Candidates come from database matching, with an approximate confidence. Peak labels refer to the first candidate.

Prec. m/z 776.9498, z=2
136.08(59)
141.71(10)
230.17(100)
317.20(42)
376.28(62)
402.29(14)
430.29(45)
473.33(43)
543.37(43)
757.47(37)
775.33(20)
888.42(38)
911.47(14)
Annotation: 376.28 y1 +K[+229.1629], 911.47 y6, 317.20 b1 +[+229.1629]-S, 430.29 b2 +I, 543.37 b3 +I, 757.47 b5 +VD, 402.29 a2, 230.17 tag ion
Peptide: [+229.1629]-SIIVDFTGDK[+229.1629], 99%
Precursor error: -4.1 ppm; Backbone bonds with an ion: 6 of 9; Source protein: Nucleolin (ncl, F1R6L6); Position in protein: 443-452; Organism: Danio rerio; Order taken from the database: F6-D9

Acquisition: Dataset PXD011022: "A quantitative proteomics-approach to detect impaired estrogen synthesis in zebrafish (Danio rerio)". This one is from Danio rerio. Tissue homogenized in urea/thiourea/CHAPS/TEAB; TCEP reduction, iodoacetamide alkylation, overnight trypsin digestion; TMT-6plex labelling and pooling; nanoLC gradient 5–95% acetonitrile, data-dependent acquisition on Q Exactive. Protease for the digest: trypsin. Which instrument? Q Exactive.